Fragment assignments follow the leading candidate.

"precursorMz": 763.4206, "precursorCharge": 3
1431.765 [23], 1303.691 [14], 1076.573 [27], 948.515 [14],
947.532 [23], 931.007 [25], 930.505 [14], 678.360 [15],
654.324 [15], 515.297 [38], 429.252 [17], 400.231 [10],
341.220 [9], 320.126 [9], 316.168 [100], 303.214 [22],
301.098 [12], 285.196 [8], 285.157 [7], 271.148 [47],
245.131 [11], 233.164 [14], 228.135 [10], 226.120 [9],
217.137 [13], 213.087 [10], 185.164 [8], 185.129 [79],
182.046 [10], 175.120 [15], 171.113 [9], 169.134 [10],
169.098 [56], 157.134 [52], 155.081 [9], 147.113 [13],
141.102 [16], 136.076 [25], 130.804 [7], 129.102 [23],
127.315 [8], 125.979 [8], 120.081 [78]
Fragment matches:
ion	m/z
y1 +K	147.11
y2 +R	303.21
y4 +PD	515.30
y5 +Y	678.36
y8 +GVL	947.53
y9 +E	1076.57
y11 +NI	1303.69
y13 +GA	1431.77
y17^2	930.51
b2 +AL	185.13
b3 +M	316.17
b4 +I	429.25
y1-H2O	129.10
y3-H2O	400.23
a2	157.13
int(PA-CO)	141.10
int(PA)	169.10
int(LG)	171.11
int(PD)	213.09
int(LM-CO)	217.14
int(NI)	228.14
int(LM)	245.13
F immonium	120.08
Y immonium	136.08
y17^2 M+1	931.01
Best match: ALMIPAFLGANIEGVLYPDRK
ID confidence: high
PTMs: none; Elemental formula: C106H170N26O28S; Precursor error: +0.0 ppm; Share of listed intensity explained: 77%; Bond coverage: 11 of 20; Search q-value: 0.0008; Precursor neutral mass: 2287.240 Da

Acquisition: Sample conditions: organism: Clostridium kluyveri-dominated enrichment culture; material: cell pellet; medium: mineral medium. Protease for the digest: trypsin. Fragmentation was carried out by HCD, with Q Exactive as the instrument.